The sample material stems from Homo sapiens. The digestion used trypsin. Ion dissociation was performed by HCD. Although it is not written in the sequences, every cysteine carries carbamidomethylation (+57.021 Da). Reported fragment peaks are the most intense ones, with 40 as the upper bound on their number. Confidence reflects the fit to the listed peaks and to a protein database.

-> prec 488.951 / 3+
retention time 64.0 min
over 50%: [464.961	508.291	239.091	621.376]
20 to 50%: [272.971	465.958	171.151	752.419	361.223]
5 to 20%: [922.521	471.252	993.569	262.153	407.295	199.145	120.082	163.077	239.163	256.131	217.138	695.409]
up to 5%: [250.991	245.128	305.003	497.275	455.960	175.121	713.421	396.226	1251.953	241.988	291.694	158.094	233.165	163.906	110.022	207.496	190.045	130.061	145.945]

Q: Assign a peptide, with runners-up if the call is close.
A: VVSSVAGLMLFVSR [99%]

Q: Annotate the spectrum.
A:
- 120.082: Imm-F
- 158.094: y1-NH3
- 171.151: a2
- 175.121: y1
- 199.145: b2
- 245.128: y2-NH3
- 262.153: y2
- 361.223: y3
- 497.275: y9++
- 508.291: y4
- 621.376: y5
- 695.409: b8-H2O
- 713.421: b8
- 752.419: y6
- 922.521: y8
- 993.569: y9

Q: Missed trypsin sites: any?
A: Zero.

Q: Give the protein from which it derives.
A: Cas scaffolding protein family member 4 (CASS4, Q9NQ75), residues 451 to 464.

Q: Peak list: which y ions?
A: y1, y2, y3, y4, y5, y6, y8 and y9.